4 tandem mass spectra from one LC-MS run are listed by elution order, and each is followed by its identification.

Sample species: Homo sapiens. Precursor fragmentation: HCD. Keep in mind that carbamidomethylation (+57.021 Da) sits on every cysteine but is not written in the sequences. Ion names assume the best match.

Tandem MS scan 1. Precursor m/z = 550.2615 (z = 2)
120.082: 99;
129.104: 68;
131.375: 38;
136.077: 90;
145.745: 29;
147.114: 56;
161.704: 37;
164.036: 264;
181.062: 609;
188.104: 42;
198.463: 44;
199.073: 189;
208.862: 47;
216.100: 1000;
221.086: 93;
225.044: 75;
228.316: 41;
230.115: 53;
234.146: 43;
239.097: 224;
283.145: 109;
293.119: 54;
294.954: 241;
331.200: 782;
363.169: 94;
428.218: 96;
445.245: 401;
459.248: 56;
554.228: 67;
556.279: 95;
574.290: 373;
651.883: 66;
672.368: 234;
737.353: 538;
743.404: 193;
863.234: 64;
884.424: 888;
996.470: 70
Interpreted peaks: [(147.114, "y1+"), (234.146, "y2+"), (331.200, "y3+"), (445.245, "y4+"), (574.290, "y5+"), (737.353, "y6+"), (884.424, "y7+"), (216.100, "b2+"), (363.169, "b3+"), (129.104, "y1-H2O+"), (428.218, "y4-NH3+"), (556.279, "y5-H2O+"), (199.073, "b2-NH3+"), (188.104, "a2+"), (554.228, "internal FYEN"), (120.082, "imm. F"), (136.077, "imm. Y")]
Call: SQFYENPSK
Assignment confidence: 99%
Chemical formula: C49H70N12O17; Measured neutral mass: 1098.508 Da; Residues whose order the peaks leave open: S1-Q2

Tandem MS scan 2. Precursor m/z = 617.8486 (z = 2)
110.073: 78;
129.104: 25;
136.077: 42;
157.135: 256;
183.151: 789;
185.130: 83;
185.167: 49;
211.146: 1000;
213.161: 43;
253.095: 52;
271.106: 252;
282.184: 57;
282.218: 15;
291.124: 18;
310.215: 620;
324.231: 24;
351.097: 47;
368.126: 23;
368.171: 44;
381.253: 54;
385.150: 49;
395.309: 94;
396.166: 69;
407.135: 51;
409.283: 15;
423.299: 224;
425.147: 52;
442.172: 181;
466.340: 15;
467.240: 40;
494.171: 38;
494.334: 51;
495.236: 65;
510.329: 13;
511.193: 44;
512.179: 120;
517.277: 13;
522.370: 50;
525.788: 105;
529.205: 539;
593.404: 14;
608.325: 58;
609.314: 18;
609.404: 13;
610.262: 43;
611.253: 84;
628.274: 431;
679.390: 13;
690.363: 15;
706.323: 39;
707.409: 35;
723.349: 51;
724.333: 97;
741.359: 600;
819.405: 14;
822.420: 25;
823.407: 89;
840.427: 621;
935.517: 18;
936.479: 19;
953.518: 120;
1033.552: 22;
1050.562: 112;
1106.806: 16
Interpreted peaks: [(271.106, "y2+"), (385.150, "y3+"), (442.172, "y4+"), (529.205, "y5+"), (628.274, "y6+"), (741.359, "y7+"), (840.427, "y8+"), (953.518, "y9+"), (1050.562, "y10+"), (525.788, "y10++"), (185.130, "b2+"), (282.184, "b3+"), (494.334, "b5+"), (253.095, "y2-H2O+"), (368.126, "y3-NH3+"), (425.147, "y4-NH3+"), (511.193, "y5-H2O+"), (512.179, "y5-NH3+"), (610.262, "y6-H2O+"), (611.253, "y6-NH3+"), (723.349, "y7-H2O+"), (724.333, "y7-NH3+"), (822.420, "y8-H2O+"), (823.407, "y8-NH3+"), (936.479, "y9-NH3+"), (517.277, "y10-NH3++"), (157.135, "a2+"), (466.340, "a5+"), (183.151, "internal IP-CO"), (185.167, "internal LV-CO"), (211.146, "internal IP"), (213.161, "internal LV"), (310.215, "internal PLV"), (324.231, "internal IPL"), (396.166, "internal SGNH"), (423.299, "internal IPLV"), (522.370, "internal PLVLV"), (609.404, "internal PLVLVS"), (110.073, "imm. H")]
Call: AIPLVLVSGNHD
Assignment confidence: 99%
Chemical formula: C55H91N15O17; Measured neutral mass: 1233.683 Da; Residues whose order the peaks leave open: A1-I2, H11-D12

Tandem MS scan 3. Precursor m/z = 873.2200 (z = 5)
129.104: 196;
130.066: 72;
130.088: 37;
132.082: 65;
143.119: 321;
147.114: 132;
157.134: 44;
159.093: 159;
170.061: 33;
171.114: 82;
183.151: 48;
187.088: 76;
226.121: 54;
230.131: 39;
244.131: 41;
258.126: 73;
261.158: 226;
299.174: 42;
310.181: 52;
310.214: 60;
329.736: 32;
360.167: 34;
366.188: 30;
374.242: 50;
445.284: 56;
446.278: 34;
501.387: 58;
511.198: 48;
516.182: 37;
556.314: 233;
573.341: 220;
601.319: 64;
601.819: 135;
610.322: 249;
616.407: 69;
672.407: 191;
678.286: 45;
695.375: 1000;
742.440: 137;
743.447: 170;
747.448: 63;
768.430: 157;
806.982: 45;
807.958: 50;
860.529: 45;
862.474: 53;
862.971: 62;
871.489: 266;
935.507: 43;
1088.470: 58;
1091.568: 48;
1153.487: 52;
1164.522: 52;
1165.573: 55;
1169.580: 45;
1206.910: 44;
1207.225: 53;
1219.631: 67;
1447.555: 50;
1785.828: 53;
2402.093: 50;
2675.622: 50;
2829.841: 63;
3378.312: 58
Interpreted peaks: [(147.114, "y1+"), (261.158, "y2+"), (374.242, "y3+"), (445.284, "y4+"), (573.341, "y5+"), (672.407, "y6+"), (743.447, "y7+"), (871.489, "y8+"), (742.440, "y13++"), (935.507, "y16++"), (1164.522, "b30+++"), (1207.225, "b31+++"), (129.104, "y1-H2O+"), (130.088, "y1-NH3+"), (244.131, "y2-NH3+"), (556.314, "y5-NH3+"), (862.474, "y15-NH3++"), (299.174, "internal QAV"), (159.093, "imm. W"), (862.971, "y15-NH3++ M+1")]
Call: [Carbamyl]-DPQFGLIKAWSTGDCDNGGDEWEQEIRLTEQAVQAINK
Assignment confidence: 90%
Chemical formula: C187H285N53O66S; Measured neutral mass: 4361.064 Da; Residues whose order the peaks leave open: D1-W22, E23-E25, I26-E30

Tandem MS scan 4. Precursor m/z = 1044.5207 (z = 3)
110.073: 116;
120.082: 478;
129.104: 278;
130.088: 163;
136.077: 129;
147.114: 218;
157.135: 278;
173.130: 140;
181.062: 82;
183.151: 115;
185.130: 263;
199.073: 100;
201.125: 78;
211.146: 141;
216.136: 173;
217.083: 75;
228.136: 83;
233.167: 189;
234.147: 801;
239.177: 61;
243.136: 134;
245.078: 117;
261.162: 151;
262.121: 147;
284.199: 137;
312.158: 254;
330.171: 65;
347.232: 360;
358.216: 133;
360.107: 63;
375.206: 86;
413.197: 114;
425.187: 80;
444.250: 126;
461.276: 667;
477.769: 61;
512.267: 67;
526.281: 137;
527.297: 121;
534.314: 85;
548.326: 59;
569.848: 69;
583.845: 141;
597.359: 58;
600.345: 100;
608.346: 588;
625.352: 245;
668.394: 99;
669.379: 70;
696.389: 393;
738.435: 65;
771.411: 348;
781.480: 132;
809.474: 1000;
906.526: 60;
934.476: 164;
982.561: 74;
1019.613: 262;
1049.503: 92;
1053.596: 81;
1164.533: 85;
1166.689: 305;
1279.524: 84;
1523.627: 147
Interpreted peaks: [(147.114, "y1+"), (234.147, "y2+"), (347.232, "y3+"), (461.276, "y4+"), (608.346, "y5+"), (771.411, "y6+"), (934.476, "y7+"), (1049.503, "y8+"), (1164.533, "y9+"), (1523.627, "y12+"), (185.130, "b2+"), (284.199, "b3+"), (696.389, "b6+"), (809.474, "b7+"), (906.526, "b8+"), (1019.613, "b9+"), (1166.689, "b10+"), (583.845, "b10++"), (129.104, "y1-H2O+"), (130.088, "y1-NH3+"), (216.136, "y2-H2O+"), (444.250, "y4-NH3+"), (157.135, "a2+"), (668.394, "a6+"), (781.480, "a7+"), (173.130, "internal SI-CO"), (183.151, "internal IP-CO"), (199.073, "internal ES-H2O"), (201.125, "internal SI"), (211.146, "internal IP"), (217.083, "internal ES"), (228.136, "internal NL"), (233.167, "internal LF-CO"), (243.136, "internal LE"), (245.078, "internal DE"), (261.162, "internal LF"), (262.121, "internal FN"), (312.158, "internal LES-H2O"), (330.171, "internal LES"), (358.216, "internal PLF"), (360.107, "internal DED"), (375.206, "internal VFQ"), (413.197, "internal FQH"), (425.187, "internal YFN"), (512.267, "internal VFQH"), (526.281, "internal FQHI"), (600.345, "internal PLFLE"), (110.073, "imm. H"), (120.082, "imm. F"), (136.077, "imm. Y")]
Call: AIVFQHIPLFLESIDEDDDYYFNLSK
Assignment confidence: 99%
Chemical formula: C147H211N31O45; Measured neutral mass: 3130.540 Da; Residues whose order the peaks leave open: A1-I2, F4-H6, L11-I14, D15-D17